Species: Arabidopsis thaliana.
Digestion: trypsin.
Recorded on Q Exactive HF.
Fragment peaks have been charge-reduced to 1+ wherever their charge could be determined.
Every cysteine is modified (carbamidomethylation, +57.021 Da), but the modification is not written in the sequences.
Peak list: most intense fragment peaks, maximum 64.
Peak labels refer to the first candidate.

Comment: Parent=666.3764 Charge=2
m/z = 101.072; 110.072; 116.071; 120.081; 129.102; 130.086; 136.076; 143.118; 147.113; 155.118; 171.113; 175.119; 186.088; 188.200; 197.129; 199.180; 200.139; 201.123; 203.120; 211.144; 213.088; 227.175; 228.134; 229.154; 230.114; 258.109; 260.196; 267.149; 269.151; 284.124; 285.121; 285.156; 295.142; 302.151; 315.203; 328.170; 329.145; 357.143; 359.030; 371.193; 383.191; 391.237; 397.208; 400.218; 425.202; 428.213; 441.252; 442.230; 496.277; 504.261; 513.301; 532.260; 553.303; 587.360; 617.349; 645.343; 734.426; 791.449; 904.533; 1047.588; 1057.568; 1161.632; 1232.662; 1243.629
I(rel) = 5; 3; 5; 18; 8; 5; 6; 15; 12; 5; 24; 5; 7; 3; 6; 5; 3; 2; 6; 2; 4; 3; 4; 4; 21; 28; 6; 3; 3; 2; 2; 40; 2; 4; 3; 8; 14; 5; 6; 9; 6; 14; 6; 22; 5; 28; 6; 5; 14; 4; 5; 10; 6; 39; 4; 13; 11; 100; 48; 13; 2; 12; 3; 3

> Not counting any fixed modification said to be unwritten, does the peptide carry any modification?
Yes, the peptide carries methylation on E4.

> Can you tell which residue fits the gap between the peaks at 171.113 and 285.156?
A residue mass of 114.043, that of asparagine (N), matches the observed gap of 114.043.

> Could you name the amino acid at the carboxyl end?
Lysine, written K.

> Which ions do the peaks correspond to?
147.113 y1 | 260.196 y2 | 391.237 y3 | 587.360 y5 | 734.426 y6 | 791.449 y7 | 904.533 y8 | 1047.588 y9 | 1161.632 y10 | 1232.662 y11 | 171.113 b2 | 285.156 b3 | 428.213 b4 | 129.102 y1-H2O | 130.086 y1-NH3 | 143.118 a2 | 400.218 a4 | 186.088 int(AN) | 197.129 int(PV) | 230.114 int(NE[Methyl]-CO) | 258.109 int(NE[Methyl]) | 302.151 int(GFP) | 328.170 int(PVM) | 329.145 int(ANE[Methyl]) | 371.193 int(NE[Methyl]I) | 441.252 int(PVMI) | 442.230 int(ANE[Methyl]I) | 120.081 Imm-F

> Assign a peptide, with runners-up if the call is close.
VANE[Methyl]IGFPVMIK - 90%

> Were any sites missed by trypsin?
The peptide contains none.